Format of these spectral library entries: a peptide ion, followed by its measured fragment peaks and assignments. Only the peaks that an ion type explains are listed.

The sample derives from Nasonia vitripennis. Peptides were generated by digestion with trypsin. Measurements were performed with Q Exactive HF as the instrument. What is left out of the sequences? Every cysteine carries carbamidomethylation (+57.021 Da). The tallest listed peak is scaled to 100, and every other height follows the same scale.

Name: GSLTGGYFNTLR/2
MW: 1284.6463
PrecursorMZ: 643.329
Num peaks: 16
120.0809 93 immonium F
136.0756 100 immonium Y
145.0605 9 b2
158.0922 11 y1-NH3
175.1190 47 y1
216.0977 11 internal TGG
240.1339 41 b3-H2O
258.1430 17 b3
359.1911 13 b4
503.2966 15 y4
634.3196 12 p-H2O++
650.3652 32 y5
813.4290 16 y6
870.4479 35 y7
927.4674 95 y8
1028.5160 58 y9
Match confidence: confident, 99%

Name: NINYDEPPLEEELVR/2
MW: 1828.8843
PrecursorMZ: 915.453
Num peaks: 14
136.0756 9 immonium Y
175.1189 11 y1
200.1392 37 a2
228.1338 32 b2
342.1770 18 b3
393.1392 8 internal NYD
541.2982 45 y9++
645.3538 8 y5
984.5372 18 y8
1081.5887 100 y9
1210.6282 21 y10
1325.6587 29 y11
1488.7324 15 y12
1602.7773 16 y13
Match confidence: confident, 99%

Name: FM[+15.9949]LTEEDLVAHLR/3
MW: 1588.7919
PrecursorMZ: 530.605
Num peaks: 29
110.0712 9 immonium H
120.0809 93 immonium F
175.1186 22 y1
185.1649 9 internal LV-CO
187.1444 15 internal LT-CO
197.1280 16 internal LT-H2O
213.1342 13 y3++
213.1572 5 internal LV
215.1384 21 internal LT
248.6526 10 y4++
288.2024 18 y2
295.1112 37 b2
298.1861 5 y5++
326.1709 10 internal LTE-H2O
344.1808 21 internal LTE
408.1918 8 b3
425.2619 29 y3
475.1649 5 internal TEED
496.2986 100 y4
532.2728 6 y9-H2O++
591.8088 16 y10++
595.3656 54 y5
708.4515 20 y6
823.4836 20 y7
882.3566 11 b7
931.4413 5 b8-CH4SO
952.5242 20 y8
1081.5614 24 y9
1182.6052 13 y10
Match confidence: confident, 99%